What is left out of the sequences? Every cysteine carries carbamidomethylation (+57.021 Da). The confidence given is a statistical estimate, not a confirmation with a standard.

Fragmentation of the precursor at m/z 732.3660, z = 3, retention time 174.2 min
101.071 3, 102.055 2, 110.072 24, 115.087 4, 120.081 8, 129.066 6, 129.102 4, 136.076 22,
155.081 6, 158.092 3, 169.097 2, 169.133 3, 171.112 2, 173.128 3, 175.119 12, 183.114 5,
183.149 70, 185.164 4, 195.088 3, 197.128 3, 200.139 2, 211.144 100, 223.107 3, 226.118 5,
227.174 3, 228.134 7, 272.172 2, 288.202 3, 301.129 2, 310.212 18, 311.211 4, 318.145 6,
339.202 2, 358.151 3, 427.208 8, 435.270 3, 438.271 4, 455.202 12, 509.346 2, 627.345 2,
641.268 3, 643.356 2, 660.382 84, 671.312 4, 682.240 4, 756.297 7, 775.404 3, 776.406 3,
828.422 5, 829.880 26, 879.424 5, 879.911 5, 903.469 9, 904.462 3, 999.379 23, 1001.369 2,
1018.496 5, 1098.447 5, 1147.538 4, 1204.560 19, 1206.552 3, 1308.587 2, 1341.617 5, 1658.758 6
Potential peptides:
1. AGVPLVPGYHGEDQDPQFLR | 99%
PTMs: none | Formula: C99H147N27O30 | Precursor mass error: -2.1 ppm | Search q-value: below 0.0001
What each peak is:
101.071 3 (a2), 102.055 2 (immonium E), 110.072 24 (immonium H), 115.087 4 (?), 120.081 8 (immonium F), 129.066 6 (b2), 129.102 4 (?), 136.076 22 (immonium Y),
155.081 6 (int(PG)), 158.092 3 (y1-NH3), 169.097 2 (?), 169.133 3 (int(VP-CO)), 171.112 2 (?), 173.128 3 (?), 175.119 12 (y1), 183.114 5 (?),
183.149 70 (int(PL-CO)), 185.164 4 (?), 195.088 3 (int(HG)), 197.128 3 (int(VP)), 200.139 2 (a3), 211.144 100 (int(PL)), 223.107 3 (?), 226.118 5 (int(PQ)),
227.174 3 (?), 228.134 7 (b3), 272.172 2 (?), 288.202 3 (y2), 301.129 2 (int(YH)), 310.212 18 (int(VPL)), 311.211 4 (?), 318.145 6 (int(PGY)),
339.202 2 (?), 358.151 3 (int(GYH)), 427.208 8 (?), 435.270 3 (y3), 438.271 4 (b5), 455.202 12 (int(PGYH)), 509.346 2 (?), 627.345 2 (?),
641.268 3 (int(PGYHGE)), 643.356 2 (y5-NH3), 660.382 84 (y5), 671.312 4 (y11(2+)), 682.240 4 (?), 756.297 7 (?), 775.404 3 (y6), 776.406 3 (?),
828.422 5 (?), 829.880 26 (y14(2+)), 879.424 5 (y15(2+)), 879.911 5 (?), 903.469 9 (y7), 904.462 3 (?), 999.379 23 (?), 1001.369 2 (?),
1018.496 5 (y8), 1098.447 5 (?), 1147.538 4 (y9), 1204.560 19 (y10), 1206.552 3 (?), 1308.587 2 (?), 1341.617 5 (y11), 1658.758 6 (y14)

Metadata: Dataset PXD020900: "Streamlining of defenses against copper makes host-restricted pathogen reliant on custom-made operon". In terms of species, the sample is from Bordetella bronchiseptica. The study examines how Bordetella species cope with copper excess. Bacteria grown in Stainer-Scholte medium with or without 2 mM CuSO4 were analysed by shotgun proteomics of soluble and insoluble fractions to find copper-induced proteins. Digestion was done with trypsin. Instrument used: Q Exactive.